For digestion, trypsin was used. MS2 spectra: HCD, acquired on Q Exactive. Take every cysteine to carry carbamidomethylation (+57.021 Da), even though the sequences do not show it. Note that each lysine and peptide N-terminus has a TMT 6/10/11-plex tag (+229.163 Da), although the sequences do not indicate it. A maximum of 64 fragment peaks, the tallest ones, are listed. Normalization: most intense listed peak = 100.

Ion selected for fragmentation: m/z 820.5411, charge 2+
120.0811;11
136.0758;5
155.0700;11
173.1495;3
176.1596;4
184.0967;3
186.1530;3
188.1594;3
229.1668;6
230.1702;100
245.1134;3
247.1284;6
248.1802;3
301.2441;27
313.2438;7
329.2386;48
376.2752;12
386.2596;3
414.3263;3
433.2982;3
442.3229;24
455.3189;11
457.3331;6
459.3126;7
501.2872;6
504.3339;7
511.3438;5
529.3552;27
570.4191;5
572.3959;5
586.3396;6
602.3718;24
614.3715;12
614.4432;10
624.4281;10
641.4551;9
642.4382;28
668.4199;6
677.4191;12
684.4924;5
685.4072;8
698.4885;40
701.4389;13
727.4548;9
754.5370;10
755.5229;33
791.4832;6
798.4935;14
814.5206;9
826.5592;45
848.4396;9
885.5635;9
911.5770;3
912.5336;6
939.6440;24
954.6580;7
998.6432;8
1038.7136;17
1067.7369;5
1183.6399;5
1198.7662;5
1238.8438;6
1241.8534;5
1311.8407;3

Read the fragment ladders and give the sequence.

In neutral form, the 2+ precursor at m/z 820.5411 has a mass of 1639.068 Da.

y-ion series, C-terminus onward, starting at 19.018 (water plus a proton):
y2 245.1134: +226.0956 = a gap that could be E + P
y3 602.3718: +357.2584 = K(+229.16)
y4 701.4389: +99.0671 = V
y5 814.5206: +113.0817 = L/I
y6 885.5635: +71.0429 = A
y7 998.6432: +113.0797 = L/I
y9 1198.7662: +200.1230 = a gap that could be L/I + S, or T + V
y10 1311.8407: +113.0745 = L/I
MH+ - last y ion: 328.23 = V with the terminal +229.16

In the b series, reading runs from the N-terminus and begins at a proton (1.007):
b1 329.2386: +328.2313 = V with the terminal +229.16
b2 442.3229: +113.0843 = L/I
b3 529.3552: +87.0323 = S
b4 642.4382: +113.0830 = L/I
b5 755.5229: +113.0847 = L/I
b6 826.5592: +71.0363 = A
b7 939.6440: +113.0848 = L/I
b8 1038.7136: +99.0696 = V
From the last b ion up to MH+ less water: 583.35 = an unresolved gap

Together the steps give VLSLLALVK[226.0956 Da], with each open stretch written as its mass. L is written for L/I.

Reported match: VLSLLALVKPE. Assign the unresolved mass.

Gap 226.0956 -> PE (226.095)
Peptide mass: 1639.069 Da (calculated).

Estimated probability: 99%
Labelled peaks: 245.1134 y2 | 602.3718 y3 | 701.4389 y4 | 814.5206 y5 | 885.5635 y6 | 998.6432 y7 | 1198.7662 y9 | 1311.8407 y10 | 329.2386 b1 | 442.3229 b2 | 529.3552 b3 | 642.4382 b4 | 755.5229 b5 | 826.5592 b6 | 939.6440 b7 | 1038.7136 b8 | 698.4885 b9(2+) | 511.3438 b3-H2O | 624.4281 b4-H2O | 301.2441 a1 | 414.3263 a2 | 614.4432 a4 | 455.3189 internal-KP | 457.3331 internal-VK | 570.4191 internal-LVK | 641.4551 internal-ALVK | 230.1702 cleaved tag